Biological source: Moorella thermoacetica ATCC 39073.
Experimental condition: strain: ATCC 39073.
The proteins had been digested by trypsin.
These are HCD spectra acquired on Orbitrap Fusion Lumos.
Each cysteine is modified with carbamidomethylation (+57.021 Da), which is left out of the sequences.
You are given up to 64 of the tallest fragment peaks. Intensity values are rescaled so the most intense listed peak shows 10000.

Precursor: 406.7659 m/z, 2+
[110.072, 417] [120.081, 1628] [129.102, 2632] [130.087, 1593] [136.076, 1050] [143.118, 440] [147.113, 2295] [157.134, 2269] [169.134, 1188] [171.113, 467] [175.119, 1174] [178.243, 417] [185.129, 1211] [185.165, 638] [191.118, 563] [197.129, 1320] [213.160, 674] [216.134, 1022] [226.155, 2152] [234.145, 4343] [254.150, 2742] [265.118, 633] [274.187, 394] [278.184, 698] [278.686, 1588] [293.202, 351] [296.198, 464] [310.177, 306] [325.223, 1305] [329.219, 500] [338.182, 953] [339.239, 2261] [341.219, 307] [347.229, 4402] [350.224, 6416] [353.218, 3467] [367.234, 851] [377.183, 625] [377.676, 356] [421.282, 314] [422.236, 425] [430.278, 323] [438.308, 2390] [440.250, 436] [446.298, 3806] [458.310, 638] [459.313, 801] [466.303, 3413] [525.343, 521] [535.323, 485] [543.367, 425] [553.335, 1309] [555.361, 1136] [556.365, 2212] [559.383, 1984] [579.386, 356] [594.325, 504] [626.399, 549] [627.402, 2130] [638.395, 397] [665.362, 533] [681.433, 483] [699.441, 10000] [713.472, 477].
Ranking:
#1 LGT[-18.0106]LVLSK | 90%
Elemental formula: C38H69N9O10
Calculated mass: 811.5167 Da
Precursor error: +0.6 ppm
Bonds covered: 7 of 7
Residues the ladder does not order: none
Peak identities:
[110.072, 417][unknown] [120.081, 1628][unknown] [129.102, 2632][y1-H2O] [130.087, 1593][y1-NH3] [136.076, 1050][unknown] [143.118, 440][a2] [147.113, 2295][y1] [157.134, 2269][unknown] [169.134, 1188][T[-18.0106]L-CO internal] [171.113, 467][b2] [175.119, 1174][unknown] [178.243, 417][unknown] [185.129, 1211][unknown] [185.165, 638][LV-CO internal] [191.118, 563][unknown] [197.129, 1320][T[-18.0106]L internal] [213.160, 674][LV internal] [216.134, 1022][y2-H2O] [226.155, 2152][a3] [234.145, 4343][y2] [254.150, 2742][b3] [265.118, 633][unknown] [274.187, 394][unknown] [278.184, 698][T[-18.0106]LV-H2O internal] [278.686, 1588][unknown] [293.202, 351][unknown] [296.198, 464][T[-18.0106]LV internal] [310.177, 306][unknown] [325.223, 1305][unknown] [329.219, 500][y3-H2O] [338.182, 953][unknown] [339.239, 2261][a4] [341.219, 307][y7-H2O^2+] [347.229, 4402][y3] [350.224, 6416][y7^2+] [353.218, 3467][GT[-18.0106]LV internal] [367.234, 851][b4] [377.183, 625][unknown] [377.676, 356][unknown] [421.282, 314][unknown] [422.236, 425][unknown] [430.278, 323][unknown] [438.308, 2390][a5] [440.250, 436][unknown] [446.298, 3806][y4] [458.310, 638][unknown] [459.313, 801][unknown] [466.303, 3413][b5] [525.343, 521][unknown] [535.323, 485][unknown] [543.367, 425][unknown] [553.335, 1309][unknown] [555.361, 1136][unknown] [556.365, 2212][unknown] [559.383, 1984][y5] [579.386, 356][b6] [594.325, 504][unknown] [626.399, 549][unknown] [627.402, 2130][unknown] [638.395, 397][unknown] [665.362, 533][unknown] [681.433, 483][y7-H2O] [699.441, 10000][y7] [713.472, 477][unknown].